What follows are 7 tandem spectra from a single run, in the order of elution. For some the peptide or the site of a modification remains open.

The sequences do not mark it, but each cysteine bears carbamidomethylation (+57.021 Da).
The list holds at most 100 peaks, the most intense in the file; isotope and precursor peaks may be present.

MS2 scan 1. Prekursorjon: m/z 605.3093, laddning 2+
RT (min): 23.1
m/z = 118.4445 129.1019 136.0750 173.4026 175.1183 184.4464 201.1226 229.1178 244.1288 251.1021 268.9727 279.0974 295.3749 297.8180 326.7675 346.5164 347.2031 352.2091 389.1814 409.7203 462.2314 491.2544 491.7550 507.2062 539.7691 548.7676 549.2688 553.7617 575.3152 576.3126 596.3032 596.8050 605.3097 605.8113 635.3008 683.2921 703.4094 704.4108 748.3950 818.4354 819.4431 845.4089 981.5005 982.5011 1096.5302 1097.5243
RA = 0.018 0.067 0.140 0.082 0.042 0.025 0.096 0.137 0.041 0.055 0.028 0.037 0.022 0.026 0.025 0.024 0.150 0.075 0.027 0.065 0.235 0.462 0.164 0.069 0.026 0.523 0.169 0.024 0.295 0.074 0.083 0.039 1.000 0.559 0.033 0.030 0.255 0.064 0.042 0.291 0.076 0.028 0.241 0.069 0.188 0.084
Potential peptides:
  IDYDKIDATR	confident
Formula: C52H84N14O19
Monoisotopic mass: 1208.6037 Da
Precursor mass error: +0.3 ppm
Matched intensity: 93%
Bond coverage: 8 of 9
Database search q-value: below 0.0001
Source protein: Large ribosomal subunit protein uL5 (rplE, A0A0D8FXN9)
Residues whose order the peaks leave open: A8-T9
Identified fragments: 136.08 Imm-Y | 175.12 y1 | 201.12 a2 | 229.12 b2 | 244.13 int(DK) | 251.10 int(DY-28) | 279.10 int(DY) | 347.20 y3 | 352.21 y6^2 | 409.72 y7^2 | 462.23 y4 | 491.25 y8^2 | 491.76 y8^2 isotope | 507.21 b4 | 539.77 y9-18^2 | 548.77 y9^2 | 549.27 y9^2 isotope | 575.32 y5 | 596.30 p-18^2 | 596.81 p-18^2 isotope | 605.31 p^2 | 605.81 p^2 isotope | 635.30 b5 | 703.41 y6 | 704.41 y6 isotope | 748.40 b6 | 818.44 y7 | 819.44 y7 isotope | 845.41 b7-18 | 981.50 y8 | 982.50 y8 isotope | 1096.53 y9 | 1097.52 y9 isotope

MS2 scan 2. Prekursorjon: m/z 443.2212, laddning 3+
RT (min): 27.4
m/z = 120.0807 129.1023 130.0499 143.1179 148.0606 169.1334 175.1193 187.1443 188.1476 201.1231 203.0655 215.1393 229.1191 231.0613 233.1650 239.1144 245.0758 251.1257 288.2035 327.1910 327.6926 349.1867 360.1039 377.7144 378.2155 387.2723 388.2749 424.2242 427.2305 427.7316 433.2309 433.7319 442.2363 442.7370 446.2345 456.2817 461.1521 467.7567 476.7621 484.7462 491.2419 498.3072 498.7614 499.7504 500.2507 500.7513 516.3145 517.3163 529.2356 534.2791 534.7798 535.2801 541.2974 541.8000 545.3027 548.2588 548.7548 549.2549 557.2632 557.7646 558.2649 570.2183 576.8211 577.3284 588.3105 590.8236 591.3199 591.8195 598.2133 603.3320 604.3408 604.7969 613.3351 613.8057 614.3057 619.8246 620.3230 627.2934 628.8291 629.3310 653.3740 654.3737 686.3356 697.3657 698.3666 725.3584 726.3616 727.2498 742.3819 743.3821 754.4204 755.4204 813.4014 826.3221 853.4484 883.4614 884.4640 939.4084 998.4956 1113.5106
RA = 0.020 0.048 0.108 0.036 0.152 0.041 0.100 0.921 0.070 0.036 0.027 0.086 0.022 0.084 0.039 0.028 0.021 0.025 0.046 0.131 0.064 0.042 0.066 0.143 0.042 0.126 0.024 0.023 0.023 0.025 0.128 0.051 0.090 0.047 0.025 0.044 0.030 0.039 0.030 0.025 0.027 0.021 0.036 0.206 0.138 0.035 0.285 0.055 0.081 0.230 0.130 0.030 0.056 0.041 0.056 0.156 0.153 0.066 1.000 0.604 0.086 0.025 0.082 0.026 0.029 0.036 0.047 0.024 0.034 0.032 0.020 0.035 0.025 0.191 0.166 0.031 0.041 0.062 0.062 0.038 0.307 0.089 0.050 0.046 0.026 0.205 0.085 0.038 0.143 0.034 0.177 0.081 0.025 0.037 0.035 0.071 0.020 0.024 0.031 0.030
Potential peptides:
  TLDDETHEVLR	confident
Formula: C55H90N16O22
Monoisotopic mass: 1326.6416 Da
Precursor mass error: +0.2 ppm
Matched intensity: 66%
Bond coverage: 10 of 10
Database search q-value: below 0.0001
Source protein: Putative transcriptional regulatory protein TcrX (tcrX, A0A0D8FY53)
Residues whose order the peaks leave open: none
Identified fragments: 175.12 y1 | 187.14 a2 | 188.15 a2 isotope | 201.12 int(LD-28) | 203.07 int(DD-28) | 215.14 b2 | 229.12 int(LD) | 231.06 int(DD) | 239.11 int(TH) | 245.08 int(DE) | 288.20 y2 | 327.19 y5^2 | 327.69 y5^2 isotope | 360.10 int(DDE) | 377.71 y6^2 | 378.22 y6^2 isotope | 387.27 y3 | 388.27 y3 isotope | 433.23 y7-18^2 | 433.73 y7-18^2 isotope | 461.15 int(DDET) | 498.31 y4-18 | 499.75 y8^2 | 500.25 y8^2 isotope | 500.75 y8^2 2nd isotope | 516.31 y4 | 517.32 y4 isotope | 548.26 y9-18^2 | 557.26 y9^2 | 557.76 y9^2 isotope | 558.26 y9^2 2nd isotope | 604.80 y10-18^2 | 613.81 y10^2 | 614.31 y10^2 isotope | 653.37 y5 | 654.37 y5 isotope | 754.42 y6 | 755.42 y6 isotope | 883.46 y7 | 884.46 y7 isotope | 998.50 y8 | 1113.51 y9

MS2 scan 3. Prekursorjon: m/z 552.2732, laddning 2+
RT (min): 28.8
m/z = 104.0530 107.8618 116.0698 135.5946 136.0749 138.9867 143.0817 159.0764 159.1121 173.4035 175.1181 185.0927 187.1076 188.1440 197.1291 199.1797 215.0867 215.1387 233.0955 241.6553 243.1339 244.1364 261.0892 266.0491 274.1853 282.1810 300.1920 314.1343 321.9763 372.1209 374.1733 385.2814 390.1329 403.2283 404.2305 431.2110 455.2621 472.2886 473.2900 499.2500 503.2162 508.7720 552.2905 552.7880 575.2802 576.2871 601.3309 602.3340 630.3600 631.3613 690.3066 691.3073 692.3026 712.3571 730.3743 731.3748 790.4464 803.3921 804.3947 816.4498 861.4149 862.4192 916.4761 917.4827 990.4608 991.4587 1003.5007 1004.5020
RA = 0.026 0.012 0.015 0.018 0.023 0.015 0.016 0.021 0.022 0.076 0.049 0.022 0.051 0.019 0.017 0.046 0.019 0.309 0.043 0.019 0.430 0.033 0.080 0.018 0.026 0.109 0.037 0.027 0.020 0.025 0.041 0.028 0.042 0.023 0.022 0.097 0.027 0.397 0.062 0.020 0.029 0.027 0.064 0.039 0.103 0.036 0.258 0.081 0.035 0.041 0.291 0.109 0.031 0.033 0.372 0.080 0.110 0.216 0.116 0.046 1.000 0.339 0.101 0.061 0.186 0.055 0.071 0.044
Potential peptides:
  LEMEEPSLR	confident
Formula: C46H78N12O17S
Monoisotopic mass: 1102.5329 Da
Precursor mass error: -0.9 ppm
Matched intensity: 65%
Bond coverage: 6 of 8
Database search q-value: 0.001
Source protein: 50S ribosomal protein L25 (rplY, A0A0D8FUX0)
Residues whose order the peaks leave open: P6-L8
Identified fragments: 104.05 Imm-M | 175.12 y1 | 185.09 int(PS) | 215.14 a2 | 233.10 int(EM-28) | 243.13 b2 | 244.14 b2 isotope | 261.09 int(EM) | 314.13 int(EPS) | 372.12 int(EME-18) | 374.17 b3 | 390.13 int(EME) | 431.21 y7^2 | 455.26 y4-17 | 472.29 y4 | 473.29 y4 isotope | 503.22 b4 | 601.33 y5 | 602.33 y5 isotope | 712.36 y6-18 | 730.37 y6 | 731.37 y6 isotope | 861.41 y7 | 862.42 y7 isotope | 990.46 y8 | 991.46 y8 isotope

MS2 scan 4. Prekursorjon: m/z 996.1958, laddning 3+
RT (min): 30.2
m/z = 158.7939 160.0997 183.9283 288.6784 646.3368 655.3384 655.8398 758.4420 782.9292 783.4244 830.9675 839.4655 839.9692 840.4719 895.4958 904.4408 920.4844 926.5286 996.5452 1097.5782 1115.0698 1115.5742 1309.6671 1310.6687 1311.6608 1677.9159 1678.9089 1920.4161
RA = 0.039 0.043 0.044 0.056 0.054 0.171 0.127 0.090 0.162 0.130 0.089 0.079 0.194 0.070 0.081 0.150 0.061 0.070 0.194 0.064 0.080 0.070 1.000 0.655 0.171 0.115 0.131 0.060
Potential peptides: unidentified

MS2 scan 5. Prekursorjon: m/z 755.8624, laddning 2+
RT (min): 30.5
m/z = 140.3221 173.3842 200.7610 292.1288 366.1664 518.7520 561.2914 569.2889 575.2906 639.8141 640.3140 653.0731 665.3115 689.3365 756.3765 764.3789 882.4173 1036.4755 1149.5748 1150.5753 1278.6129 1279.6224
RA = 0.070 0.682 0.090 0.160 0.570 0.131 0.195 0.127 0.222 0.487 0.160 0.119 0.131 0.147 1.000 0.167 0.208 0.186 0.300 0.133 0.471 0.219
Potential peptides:
  VGFHQPESPGLEVD	probable
Formula: C67H99N17O23
Monoisotopic mass: 1509.7100 Da
Precursor mass error: +0.2 ppm
Matched intensity: 47%
Bond coverage: 6 of 13
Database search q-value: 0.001
Source protein: Phenylalanine--tRNA ligase beta subunit (pheT, A0A0D8FSR6)
Residues whose order the peaks leave open: V1-Q5, P6-S8, P9-G10
Identified fragments: 518.75 b10^2 | 569.29 b5 | 575.29 b11^2 | 639.81 b12^2 | 640.31 b12^2 isotope | 689.34 b13^2 | 882.42 b8 | 1036.48 b10 | 1149.57 b11 | 1150.58 b11 isotope | 1278.61 b12 | 1279.62 b12 isotope

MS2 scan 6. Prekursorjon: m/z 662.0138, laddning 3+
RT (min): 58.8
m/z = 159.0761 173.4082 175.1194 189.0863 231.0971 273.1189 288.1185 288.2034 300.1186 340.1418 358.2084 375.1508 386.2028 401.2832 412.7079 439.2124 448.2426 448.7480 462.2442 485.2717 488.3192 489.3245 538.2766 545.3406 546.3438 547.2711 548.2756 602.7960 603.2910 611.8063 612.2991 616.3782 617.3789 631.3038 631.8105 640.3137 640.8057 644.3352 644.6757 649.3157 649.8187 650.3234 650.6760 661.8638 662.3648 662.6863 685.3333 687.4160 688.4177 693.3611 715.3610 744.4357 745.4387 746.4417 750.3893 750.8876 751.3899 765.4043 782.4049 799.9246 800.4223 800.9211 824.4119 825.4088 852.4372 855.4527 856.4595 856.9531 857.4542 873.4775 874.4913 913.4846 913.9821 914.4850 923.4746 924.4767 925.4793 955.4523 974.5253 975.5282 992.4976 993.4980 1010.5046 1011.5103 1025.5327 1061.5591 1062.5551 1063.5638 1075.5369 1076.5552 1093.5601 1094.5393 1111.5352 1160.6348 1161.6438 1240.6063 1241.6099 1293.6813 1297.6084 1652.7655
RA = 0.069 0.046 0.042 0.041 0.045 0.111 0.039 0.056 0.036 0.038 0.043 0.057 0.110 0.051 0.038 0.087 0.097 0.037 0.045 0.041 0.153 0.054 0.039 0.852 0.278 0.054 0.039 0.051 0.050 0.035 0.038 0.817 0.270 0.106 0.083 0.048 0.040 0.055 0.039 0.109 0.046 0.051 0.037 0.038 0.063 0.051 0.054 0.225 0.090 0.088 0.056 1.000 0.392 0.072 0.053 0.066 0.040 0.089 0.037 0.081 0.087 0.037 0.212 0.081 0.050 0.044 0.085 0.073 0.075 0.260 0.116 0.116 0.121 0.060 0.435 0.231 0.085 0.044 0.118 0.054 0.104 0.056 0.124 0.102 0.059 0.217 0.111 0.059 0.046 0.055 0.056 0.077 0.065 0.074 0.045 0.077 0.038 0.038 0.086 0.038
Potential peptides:
  SANLVAHMVSTQ(+0.98)GAAGSIIR	confident
Formula: C83H142N26O28S
Monoisotopic mass: 1983.0208 Da
Precursor mass error: -0.6 ppm
Matched intensity: 83%
Bond coverage: 17 of 19
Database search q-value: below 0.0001
Source protein: DUF4232 domain-containing protein (FEAC_03240, A0A0D8FYV9)
Residues whose order the peaks leave open: S1-A2, A6-H7
Identified fragments: 159.08 b2 | 175.12 y1 | 189.09 int(ST) | 231.10 int(TQ(+0.98)) | 273.12 b3 | 288.12 int(TQ(+0.98)G) | 288.20 y2 | 340.14 int(AHM) | 358.21 a4 | 375.15 int(STQ(+0.98)G) | 386.20 b4 | 401.28 y3 | 412.71 b8^2 | 439.21 int(VAHM) | 462.24 b9^2 | 485.27 b5 | 488.32 y4 | 489.32 y4 isotope | 545.34 y5 | 546.34 y5 isotope | 547.27 b11-18^2 | 611.81 b12-18^2 | 612.30 b12-17^2 | 616.38 y6 | 617.38 y6 isotope | 640.31 b13-18^2 | 640.81 b13-17^2 | 649.32 b13^2 | 649.82 b13^2 isotope | 650.32 b13^2 2nd isotope | 687.42 y7 | 688.42 y7 isotope | 693.36 b7 | 744.44 y8 | 745.44 y8 isotope | 746.44 y8 2nd isotope | 750.39 y15^2 | 750.89 y15^2 isotope | 751.39 y15^2 2nd isotope | 799.92 y16^2 | 800.42 y16^2 isotope | 800.92 y16^2 2nd isotope | 824.41 b8 | 825.41 b8 isotope | 856.46 y17^2 | 873.48 y9 | 913.48 y18^2 | 913.98 y18^2 isotope | 914.49 y18^2 2nd isotope | 923.47 b9 | 924.48 b9 isotope | 925.48 b9 2nd isotope | 974.53 y10 | 975.53 y10 isotope | 992.50 b10-18 | 993.50 b10-18 isotope | 1010.50 b10 | 1011.51 b10 isotope | 1061.56 y11 | 1062.56 y11 isotope | 1063.56 y11 2nd isotope | 1093.56 b11-18 | 1094.54 b11-17 | 1160.63 y12 | 1161.64 y12 isotope | 1240.61 b12 | 1241.61 b12 isotope | 1297.61 b13

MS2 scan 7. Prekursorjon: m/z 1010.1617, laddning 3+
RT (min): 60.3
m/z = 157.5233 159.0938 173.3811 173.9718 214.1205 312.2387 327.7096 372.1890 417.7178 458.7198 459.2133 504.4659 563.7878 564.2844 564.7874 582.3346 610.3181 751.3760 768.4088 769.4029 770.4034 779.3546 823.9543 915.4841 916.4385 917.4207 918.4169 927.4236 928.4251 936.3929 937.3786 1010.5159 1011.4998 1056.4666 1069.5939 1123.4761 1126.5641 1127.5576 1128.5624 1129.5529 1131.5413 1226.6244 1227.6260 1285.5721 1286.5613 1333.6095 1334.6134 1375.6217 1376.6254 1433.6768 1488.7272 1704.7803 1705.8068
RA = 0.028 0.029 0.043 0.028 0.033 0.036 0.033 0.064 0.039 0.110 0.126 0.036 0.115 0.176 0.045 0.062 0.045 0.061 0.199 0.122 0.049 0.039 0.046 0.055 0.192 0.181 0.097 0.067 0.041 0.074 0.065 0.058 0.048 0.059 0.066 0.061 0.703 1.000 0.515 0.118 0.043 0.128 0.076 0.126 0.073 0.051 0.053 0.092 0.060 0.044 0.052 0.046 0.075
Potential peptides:
  SAVNPLWFTDN(+0.98)ELTDVVPLPQQSWDR	unlikely
  SAVNPLWFTDNELTDVVPLPQQ(+0.98)SWDR	unlikely
  SAVNPLWFTDNELTDVVPLPQ(+0.98)QSWDR	unlikely
Positional isomers that this scan does not fully resolve.
Source protein: Bacterial extracellular solute-binding protein (FEAC_02050, A0A0D8FX36)
Identified fragments (top candidate): 159.09 Imm-W | 372.19 b4 | 458.72 y7^2 | 459.21 int(N(+0.98)ELT) | 563.79 y9^2 | 582.33 b6 | 751.38 b7-17 | 768.41 b7 | 915.48 b8 | 916.44 y7 | 1126.56 y9 | 1131.54 b10 | 1375.62 b12 | 1376.63 b12 isotope | 1488.73 b13 | 1704.78 b15

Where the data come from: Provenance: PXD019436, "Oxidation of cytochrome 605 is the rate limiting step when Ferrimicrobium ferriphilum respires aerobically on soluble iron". Sample origin: Ferrimicrobium acidiphilum DSM 19497. The study asks which respiratory proteins let the acidophilic actinobacterium Ferrimicrobium acidiphilum oxidise extracellular ferrous iron, combining in situ absorbance kinetics on intact cells with genomic and proteomic analysis. For the proteome, a single cell pellet was digested and fractionated offline into 12 fractions, each analysed by LC-MS/MS. Recorded for this sample: strain: DSM 19497; material: cells. The proteins were cleaved with trypsin. Note that the data were acquired on Orbitrap Fusion with HCD fragmentation.